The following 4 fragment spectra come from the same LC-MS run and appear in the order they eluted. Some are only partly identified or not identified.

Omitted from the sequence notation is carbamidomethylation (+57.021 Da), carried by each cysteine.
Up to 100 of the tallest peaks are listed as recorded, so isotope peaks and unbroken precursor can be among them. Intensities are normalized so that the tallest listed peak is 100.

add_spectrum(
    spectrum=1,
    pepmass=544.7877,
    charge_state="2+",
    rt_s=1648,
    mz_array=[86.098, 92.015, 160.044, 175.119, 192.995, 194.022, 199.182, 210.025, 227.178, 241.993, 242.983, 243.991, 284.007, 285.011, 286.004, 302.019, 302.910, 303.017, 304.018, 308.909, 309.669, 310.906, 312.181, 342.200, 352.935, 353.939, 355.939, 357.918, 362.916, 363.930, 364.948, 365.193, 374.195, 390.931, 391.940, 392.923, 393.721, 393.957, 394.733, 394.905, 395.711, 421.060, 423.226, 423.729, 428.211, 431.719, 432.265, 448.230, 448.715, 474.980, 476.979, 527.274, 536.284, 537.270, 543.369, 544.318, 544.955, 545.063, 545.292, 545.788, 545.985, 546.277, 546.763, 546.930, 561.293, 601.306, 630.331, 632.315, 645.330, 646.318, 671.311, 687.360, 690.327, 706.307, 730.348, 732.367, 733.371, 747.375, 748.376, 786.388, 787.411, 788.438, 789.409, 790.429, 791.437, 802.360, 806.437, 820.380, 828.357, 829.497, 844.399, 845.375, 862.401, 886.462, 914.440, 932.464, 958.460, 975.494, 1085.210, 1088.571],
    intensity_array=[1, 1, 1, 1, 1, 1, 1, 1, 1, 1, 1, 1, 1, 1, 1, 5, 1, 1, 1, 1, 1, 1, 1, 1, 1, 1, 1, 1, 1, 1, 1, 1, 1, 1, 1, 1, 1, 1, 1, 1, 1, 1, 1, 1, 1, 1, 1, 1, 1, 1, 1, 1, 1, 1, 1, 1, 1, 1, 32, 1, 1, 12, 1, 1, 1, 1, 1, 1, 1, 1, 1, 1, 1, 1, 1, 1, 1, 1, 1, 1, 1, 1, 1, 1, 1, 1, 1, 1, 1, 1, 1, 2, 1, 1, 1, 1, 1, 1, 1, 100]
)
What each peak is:
y1	175.119
y3	432.265
y5(2+)	309.669
y6	747.375
y6(2+)	374.195
y7	862.401
y8	975.494
b2	227.178
b3	342.200
b8	914.440
y5-17	601.306
y6-17	730.348
y7-18	844.399
y7-17	845.375
y8-17	958.460
a2	199.182
a8	886.462
parent-17(2+)	536.284
parent	1088.571
immonium L/I	86.098
y6 iso1	748.376
Possible peptides:
1. ILDEGERTR: 60%

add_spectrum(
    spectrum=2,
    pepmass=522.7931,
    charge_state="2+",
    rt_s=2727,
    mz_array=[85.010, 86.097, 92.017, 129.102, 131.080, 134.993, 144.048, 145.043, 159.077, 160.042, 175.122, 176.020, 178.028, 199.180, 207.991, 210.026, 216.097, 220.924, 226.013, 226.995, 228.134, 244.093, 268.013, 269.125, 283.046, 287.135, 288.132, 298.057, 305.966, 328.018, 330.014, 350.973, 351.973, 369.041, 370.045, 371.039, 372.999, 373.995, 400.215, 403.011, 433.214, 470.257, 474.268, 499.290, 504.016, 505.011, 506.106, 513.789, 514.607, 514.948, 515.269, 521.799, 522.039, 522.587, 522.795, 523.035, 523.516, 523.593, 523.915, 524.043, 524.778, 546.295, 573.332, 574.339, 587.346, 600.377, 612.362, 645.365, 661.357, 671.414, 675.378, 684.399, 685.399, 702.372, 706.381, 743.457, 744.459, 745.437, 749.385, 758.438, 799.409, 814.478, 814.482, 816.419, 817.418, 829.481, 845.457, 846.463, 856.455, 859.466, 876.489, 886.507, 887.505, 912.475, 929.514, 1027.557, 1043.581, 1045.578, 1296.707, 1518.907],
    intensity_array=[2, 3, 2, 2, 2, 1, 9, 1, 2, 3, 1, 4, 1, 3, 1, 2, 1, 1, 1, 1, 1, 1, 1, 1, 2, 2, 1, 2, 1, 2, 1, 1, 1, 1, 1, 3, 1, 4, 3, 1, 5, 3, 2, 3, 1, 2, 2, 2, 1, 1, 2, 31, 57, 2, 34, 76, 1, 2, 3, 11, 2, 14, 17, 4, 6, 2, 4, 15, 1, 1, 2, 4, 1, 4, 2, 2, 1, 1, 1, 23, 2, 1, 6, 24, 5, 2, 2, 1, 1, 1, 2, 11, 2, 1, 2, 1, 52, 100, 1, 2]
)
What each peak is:
y4	433.214
y5	546.295
y6	645.365
y7	758.438
y8	886.507
b2	159.077
b3	287.135
b4	400.215
b5	499.290
b6	612.362
b3-18	269.125
a2	131.080
parent-18(2+)	513.789
parent(2+)	522.795
immonium L/I	86.097
y8 iso1	887.505
Possible peptides:
1. GTQLVLGSNR: 98%
Theoretical neutral mass: 1043.5724 Da
Explained intensity: 20%
From protein: Trigger factor (tig, C3JYK1)
Organism: Pseudomonas fluorescens

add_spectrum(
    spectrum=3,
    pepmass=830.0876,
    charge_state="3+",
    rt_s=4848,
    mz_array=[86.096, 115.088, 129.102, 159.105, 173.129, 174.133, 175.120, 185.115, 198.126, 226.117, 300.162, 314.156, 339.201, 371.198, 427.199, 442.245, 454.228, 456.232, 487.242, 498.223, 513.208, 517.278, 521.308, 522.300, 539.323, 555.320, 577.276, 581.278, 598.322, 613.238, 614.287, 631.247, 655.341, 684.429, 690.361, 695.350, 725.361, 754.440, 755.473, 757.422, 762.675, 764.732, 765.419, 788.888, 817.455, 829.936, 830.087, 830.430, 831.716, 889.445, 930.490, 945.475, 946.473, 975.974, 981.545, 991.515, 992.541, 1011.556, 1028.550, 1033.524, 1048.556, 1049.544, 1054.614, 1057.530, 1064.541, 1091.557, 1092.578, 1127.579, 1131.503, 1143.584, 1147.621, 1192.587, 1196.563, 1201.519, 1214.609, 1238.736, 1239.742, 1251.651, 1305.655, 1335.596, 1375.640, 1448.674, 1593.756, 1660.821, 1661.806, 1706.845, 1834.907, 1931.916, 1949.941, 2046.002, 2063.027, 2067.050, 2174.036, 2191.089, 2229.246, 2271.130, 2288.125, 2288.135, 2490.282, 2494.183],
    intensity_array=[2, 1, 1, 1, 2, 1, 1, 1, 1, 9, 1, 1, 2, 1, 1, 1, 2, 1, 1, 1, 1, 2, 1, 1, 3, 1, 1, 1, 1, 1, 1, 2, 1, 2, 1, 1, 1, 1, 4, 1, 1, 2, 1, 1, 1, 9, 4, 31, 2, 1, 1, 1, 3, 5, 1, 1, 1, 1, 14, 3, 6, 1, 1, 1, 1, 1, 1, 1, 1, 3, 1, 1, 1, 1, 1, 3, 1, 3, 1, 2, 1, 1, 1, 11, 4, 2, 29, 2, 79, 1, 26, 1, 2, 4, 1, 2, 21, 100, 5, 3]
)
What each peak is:
y1	175.120
y8	946.473
y14	1593.756
y15	1706.845
y16(2+)	889.445
y17	1834.907
y18	1949.941
y19	2063.027
y20	2191.089
y21	2288.125
b5	539.323
y10-17	1131.503
y12-17	1335.596
y13-17	1448.674
y14-17(2+)	788.888
y18-18	1931.916
y19-17	2046.002
y20-17	2174.036
y21-17	2271.130
y22-17(2+)	1192.587
b5-18	521.308
b5-17	522.300
a2	173.129
parent(3+)	830.087
int(PQ-28)	198.126
int(PQ)	226.117
int(LPQ)	339.201
int(PQLD)	454.228
immonium L/I	86.096
Possible peptides:
1. SLPQLDGAIQLGFSDEASREQAR: 90%
Theoretical neutral mass: 2487.2354 Da
Explained intensity: 44%
From protein: Protein translocase subunit SecD (secD, A0A5E6QR08)
Organism: Pseudomonas fluorescens

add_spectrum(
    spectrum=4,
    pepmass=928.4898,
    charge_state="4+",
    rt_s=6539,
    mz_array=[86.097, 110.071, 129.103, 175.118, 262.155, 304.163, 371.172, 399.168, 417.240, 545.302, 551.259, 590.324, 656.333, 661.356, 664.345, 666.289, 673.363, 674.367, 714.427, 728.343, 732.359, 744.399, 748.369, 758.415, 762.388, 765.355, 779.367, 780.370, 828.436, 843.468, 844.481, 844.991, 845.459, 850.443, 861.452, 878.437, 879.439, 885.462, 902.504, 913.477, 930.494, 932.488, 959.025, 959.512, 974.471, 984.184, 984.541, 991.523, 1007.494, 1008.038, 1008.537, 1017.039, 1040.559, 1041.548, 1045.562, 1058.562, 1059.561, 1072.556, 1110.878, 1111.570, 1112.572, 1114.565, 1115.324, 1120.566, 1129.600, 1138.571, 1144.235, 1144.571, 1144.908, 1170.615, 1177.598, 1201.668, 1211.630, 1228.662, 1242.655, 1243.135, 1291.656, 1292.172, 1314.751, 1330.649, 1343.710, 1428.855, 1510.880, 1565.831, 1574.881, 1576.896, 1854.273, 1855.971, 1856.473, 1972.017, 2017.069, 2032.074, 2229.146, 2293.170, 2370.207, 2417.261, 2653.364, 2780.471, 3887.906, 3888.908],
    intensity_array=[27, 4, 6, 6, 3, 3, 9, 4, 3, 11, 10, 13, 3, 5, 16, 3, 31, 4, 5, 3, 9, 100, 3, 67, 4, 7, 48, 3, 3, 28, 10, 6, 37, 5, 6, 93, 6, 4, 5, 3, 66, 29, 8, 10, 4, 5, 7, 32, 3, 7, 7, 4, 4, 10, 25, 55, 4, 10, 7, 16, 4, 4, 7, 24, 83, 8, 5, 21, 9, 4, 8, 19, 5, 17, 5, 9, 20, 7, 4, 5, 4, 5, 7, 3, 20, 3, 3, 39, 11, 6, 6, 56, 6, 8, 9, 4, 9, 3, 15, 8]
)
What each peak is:
y1	175.118
y2	304.163
y3	417.240
y4	545.302
y5	673.363
y6	744.399
y7	843.468
y8	930.494
y9	1058.562
y10	1129.600
y11	1228.662
b4	399.168
b7	732.359
b10	1072.556
b12	1330.649
b21	2370.207
b22(3+)	828.436
b23(2+)	1291.656
b23(3+)	861.452
b24	2653.364
y5-17	656.333
y8-17	913.477
y9-18	1040.559
y9-17	1041.548
y10-18	1111.570
y11-17	1211.630
a4	371.172
parent(2+)	1855.971
immonium L/I	86.097
immonium H	110.071
y5 iso1	674.367
y9 iso1	1059.561
y10-18 iso1	1112.572
parent(2+) iso1	1856.473
Possible peptides:
1. [-17.0265]-QMGVPVHINIEEIRKPELDGMLVAQSVAQQLER: 99%
Theoretical neutral mass: 3709.9284 Da
Explained intensity: 44%
From protein: Small ribosomal subunit protein uS3 (rpsC, Q3K5Z4)
Organism: Pseudomonas fluorescens

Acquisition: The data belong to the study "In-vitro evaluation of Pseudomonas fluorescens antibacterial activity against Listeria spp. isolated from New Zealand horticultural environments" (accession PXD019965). The sample was obtained from Pseudomonas fluorescens. Conditions of this sample: material: cells; medium: BHI broth; time: 24 h growth; extract: whole-cell lysate, tryptic digest. Protease for the digest: trypsin. These spectra were measured on TripleTOF 6600.